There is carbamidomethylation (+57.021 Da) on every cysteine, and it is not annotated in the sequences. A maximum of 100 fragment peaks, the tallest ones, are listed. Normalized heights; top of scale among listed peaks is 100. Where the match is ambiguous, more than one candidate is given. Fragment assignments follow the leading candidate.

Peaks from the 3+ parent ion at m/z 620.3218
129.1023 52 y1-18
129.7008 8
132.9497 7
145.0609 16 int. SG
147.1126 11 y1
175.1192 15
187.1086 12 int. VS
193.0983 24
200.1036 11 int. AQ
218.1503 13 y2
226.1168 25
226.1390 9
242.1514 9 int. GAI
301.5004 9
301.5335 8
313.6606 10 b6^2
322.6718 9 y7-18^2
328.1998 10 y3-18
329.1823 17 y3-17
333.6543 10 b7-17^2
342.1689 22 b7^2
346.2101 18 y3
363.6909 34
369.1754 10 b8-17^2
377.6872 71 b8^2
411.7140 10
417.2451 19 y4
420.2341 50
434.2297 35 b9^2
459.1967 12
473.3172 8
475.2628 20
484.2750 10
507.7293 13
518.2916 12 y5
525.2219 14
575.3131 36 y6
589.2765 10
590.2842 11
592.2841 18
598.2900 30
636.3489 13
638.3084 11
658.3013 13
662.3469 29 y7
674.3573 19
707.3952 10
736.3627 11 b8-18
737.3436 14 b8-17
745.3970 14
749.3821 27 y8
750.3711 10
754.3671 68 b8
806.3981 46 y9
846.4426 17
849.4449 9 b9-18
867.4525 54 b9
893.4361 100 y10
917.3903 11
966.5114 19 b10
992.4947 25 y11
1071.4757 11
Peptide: KTMGHAGAIVSGSSGTAQAK - 0.99
Mods: none; Chemical formula: C76H131N25O27S; Theoretical neutral mass: 1857.9367 Da; Precursor error: +3.7 ppm; Share of listed intensity explained: 63%; Backbone bonds with an ion: 14 of 19; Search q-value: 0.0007; Measured neutral mass: 1857.944 Da; Specificity: one end was not made by the enzyme; Order not shown by the fragments: K1-A6

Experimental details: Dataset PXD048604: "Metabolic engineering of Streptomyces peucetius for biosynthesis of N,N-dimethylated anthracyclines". Species of origin: Streptomyces peucetius subsp. caesius. The digest was prepared with trypsin. The measurements used Q Exactive HF as the mass spectrometer and HCD for fragmentation.